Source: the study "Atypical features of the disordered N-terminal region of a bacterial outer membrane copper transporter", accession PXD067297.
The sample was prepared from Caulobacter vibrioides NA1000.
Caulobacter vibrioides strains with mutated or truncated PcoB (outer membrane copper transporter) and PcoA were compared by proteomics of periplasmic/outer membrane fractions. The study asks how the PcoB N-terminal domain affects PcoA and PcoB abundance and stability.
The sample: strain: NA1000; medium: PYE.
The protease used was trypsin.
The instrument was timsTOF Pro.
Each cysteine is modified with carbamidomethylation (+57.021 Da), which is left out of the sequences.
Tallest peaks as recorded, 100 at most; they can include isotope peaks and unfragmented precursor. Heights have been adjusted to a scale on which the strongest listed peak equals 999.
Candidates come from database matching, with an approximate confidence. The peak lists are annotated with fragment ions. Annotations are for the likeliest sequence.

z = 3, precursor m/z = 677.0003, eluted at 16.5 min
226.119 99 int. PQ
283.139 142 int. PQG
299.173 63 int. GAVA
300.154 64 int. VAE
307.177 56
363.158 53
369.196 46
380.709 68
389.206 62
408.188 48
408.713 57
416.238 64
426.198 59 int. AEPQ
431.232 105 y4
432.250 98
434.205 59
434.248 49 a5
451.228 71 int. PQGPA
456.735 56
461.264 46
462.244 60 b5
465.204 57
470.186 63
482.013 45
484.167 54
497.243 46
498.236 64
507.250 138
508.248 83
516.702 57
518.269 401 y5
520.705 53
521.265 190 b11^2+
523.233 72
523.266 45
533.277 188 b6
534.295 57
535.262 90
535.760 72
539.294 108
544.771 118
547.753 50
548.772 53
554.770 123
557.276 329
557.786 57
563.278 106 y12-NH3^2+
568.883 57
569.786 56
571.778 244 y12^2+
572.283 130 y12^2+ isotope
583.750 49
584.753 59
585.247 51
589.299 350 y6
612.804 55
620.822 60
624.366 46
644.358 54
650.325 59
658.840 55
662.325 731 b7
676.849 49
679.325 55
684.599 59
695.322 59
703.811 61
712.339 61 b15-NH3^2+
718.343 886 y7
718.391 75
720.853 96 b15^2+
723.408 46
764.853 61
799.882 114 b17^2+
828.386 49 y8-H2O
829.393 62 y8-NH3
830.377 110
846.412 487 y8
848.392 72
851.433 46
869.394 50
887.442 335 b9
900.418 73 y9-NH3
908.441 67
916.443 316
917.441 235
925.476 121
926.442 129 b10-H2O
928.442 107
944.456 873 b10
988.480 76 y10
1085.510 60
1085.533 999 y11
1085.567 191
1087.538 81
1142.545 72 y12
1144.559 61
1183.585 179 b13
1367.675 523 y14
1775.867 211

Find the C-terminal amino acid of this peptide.
Arginine, symbol R.

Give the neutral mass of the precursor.
Using (m/z − 1.00728) × 3, the mass is 2027.979 Da.

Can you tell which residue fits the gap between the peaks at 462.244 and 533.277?
Observed difference: 71.033. Matching residue: alanine (A). Residue mass: 71.037.

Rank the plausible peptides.
HPGAVAEPQGPAAQEASANAR
Probability: 99%